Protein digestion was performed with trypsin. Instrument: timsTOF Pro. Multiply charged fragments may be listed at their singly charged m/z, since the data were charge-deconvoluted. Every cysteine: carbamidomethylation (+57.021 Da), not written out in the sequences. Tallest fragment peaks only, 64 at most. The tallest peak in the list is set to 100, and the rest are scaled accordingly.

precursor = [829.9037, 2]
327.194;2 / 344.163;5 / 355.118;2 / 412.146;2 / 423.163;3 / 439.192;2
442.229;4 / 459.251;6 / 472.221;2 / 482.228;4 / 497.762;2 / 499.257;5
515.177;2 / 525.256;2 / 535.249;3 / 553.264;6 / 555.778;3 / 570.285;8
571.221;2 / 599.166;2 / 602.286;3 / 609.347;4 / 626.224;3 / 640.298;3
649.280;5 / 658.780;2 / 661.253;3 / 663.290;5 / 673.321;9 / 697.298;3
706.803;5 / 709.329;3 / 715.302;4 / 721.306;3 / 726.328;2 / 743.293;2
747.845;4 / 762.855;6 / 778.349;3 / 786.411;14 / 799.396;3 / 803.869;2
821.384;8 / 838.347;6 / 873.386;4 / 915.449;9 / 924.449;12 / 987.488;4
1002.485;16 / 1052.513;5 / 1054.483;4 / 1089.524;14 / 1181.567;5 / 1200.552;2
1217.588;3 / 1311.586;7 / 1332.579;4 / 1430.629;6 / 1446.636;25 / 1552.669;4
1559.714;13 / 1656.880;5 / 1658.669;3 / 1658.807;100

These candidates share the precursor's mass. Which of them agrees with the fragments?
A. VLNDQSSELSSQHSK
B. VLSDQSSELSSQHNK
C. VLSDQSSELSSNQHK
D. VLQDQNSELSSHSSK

A (VLNDQSSELSSQHSK).

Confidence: 99%
Peak labels: y4 = 499.257; y6 = 673.321; y7 = 786.411; y8 = 915.449; y9 = 1002.485; y10 = 1089.524; y11 = 1217.588; y12 = 1332.579; y13 = 1446.636; y14 = 1559.714; b4 = 442.229; b5 = 570.285; b8 = 873.386; y4-NH3 = 482.228; y11-NH3 = 1200.552; y13-NH3++ = 715.302; b5-NH3 = 553.264; b6-NH3 = 640.298; b7-H2O = 726.328; b14-H2O++ = 747.845; parent-NH3++ = 821.384